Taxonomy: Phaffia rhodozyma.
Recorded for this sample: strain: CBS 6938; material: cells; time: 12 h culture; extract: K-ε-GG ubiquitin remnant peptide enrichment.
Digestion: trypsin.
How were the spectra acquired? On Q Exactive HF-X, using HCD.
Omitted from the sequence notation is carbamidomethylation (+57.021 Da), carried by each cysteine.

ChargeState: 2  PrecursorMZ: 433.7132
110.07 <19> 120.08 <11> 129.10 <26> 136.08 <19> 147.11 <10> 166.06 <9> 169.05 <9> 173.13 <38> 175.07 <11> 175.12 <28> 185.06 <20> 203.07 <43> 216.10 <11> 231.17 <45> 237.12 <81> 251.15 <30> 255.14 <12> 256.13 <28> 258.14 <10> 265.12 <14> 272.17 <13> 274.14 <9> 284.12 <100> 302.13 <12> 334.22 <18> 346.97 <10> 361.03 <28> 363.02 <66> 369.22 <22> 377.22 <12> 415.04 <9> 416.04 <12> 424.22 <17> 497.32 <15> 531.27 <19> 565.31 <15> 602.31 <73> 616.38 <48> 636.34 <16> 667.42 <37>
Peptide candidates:
  TYACVPR, 0.95
Theoretical neutral mass: 865.4116 Da
Error: +0.3 ppm
Matched intensity: 25%
Bonds covered: 4 of 6
Source protein: Citrate synthase (A0A0F7SS85)
Residues: 752-758
Organism: Phaffia rhodozyma
Neutral mass: 865.412 Da
Stretches of unproven order: T1-Y2, C4-V5
Fragment matches:
110.07 <19>[?] 120.08 <11>[?] 129.10 <26>[?] 136.08 <19>[Y immonium] 147.11 <10>[?] 166.06 <9>[?] 169.05 <9>[?] 173.13 <38>[?] 175.07 <11>[?] 175.12 <28>[y1] 185.06 <20>[?] 203.07 <43>[?] 216.10 <11>[?] 231.17 <45>[?] 237.12 <81>[a2] 251.15 <30>[?] 255.14 <12>[y2-NH3] 256.13 <28>[?] 258.14 <10>[?] 265.12 <14>[b2] 272.17 <13>[y2] 274.14 <9>[?] 284.12 <100>[?] 302.13 <12>[?] 334.22 <18>[?] 346.97 <10>[?] 361.03 <28>[?] 363.02 <66>[?] 369.22 <22>[?] 377.22 <12>[?] 415.04 <9>[?] 416.04 <12>[?] 424.22 <17>[?] 497.32 <15>[?] 531.27 <19>[y4] 565.31 <15>[?] 602.31 <73>[y5] 616.38 <48>[?] 636.34 <16>[?] 667.42 <37>[?]
Probably mixed in: SIGIKPPR (2+), giving b3 258.14, y3 369.22, y4 497.32, y6 667.42